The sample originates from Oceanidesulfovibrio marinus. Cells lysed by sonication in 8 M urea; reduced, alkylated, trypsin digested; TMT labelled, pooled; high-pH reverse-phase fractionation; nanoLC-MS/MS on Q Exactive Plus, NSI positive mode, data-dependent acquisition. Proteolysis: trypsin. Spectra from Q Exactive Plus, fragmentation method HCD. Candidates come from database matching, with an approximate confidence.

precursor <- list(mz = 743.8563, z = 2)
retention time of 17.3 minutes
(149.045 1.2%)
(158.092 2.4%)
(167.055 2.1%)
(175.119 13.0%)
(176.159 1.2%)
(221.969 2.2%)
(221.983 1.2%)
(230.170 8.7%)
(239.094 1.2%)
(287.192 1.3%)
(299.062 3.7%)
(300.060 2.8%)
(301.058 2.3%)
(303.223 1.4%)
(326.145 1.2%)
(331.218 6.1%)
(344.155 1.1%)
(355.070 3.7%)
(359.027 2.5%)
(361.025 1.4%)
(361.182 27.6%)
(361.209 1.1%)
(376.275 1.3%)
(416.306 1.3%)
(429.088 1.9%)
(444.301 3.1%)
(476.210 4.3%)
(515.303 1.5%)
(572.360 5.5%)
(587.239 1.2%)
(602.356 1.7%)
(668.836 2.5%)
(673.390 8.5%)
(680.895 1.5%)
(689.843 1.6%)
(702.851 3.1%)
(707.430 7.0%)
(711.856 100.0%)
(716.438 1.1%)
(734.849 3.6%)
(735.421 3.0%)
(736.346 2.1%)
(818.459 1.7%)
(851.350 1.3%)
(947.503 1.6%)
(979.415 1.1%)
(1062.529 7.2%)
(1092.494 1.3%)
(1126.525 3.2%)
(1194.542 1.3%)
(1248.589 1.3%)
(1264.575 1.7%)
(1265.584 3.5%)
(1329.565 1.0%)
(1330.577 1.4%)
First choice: (tmt)-TLQYM(ox)EDGER (99%)
Molecular formula: C59[13C]4H100N15[15N]O23S; Mass error: +0.5 ppm; Matched intensity: 76%; Bonds covered: 7 of 9; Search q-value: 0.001; Neutral mass: 1485.698 Da; Order not shown by the fragments: M5-E6, G8-E9
Peak identities:
- 711.86: precursor-CH4SO²⁺
- 361.18: y3
- 175.12: y1
- 230.17: tag ion
- 1062.53: b7-CH4SO
- 707.43: a4
- 331.22: b1
- 572.36: b3
- 476.21: y4
- 734.85: precursor-H2O²⁺
- 1126.53: b7
- 444.30: b2
- 735.42: b4
- 158.09: y1-NH3
- 818.46: b5-CH4SO
- 947.50: b6-CH4SO
- 303.22: a1
- 1092.49: y9-CH4SO
- 1248.59: b9-CH4SO
- 416.31: a2
- 851.35: y7-CH4SO
- 587.24: y5-H2O
- 979.42: y8-CH4SO
- 344.16: y3-NH3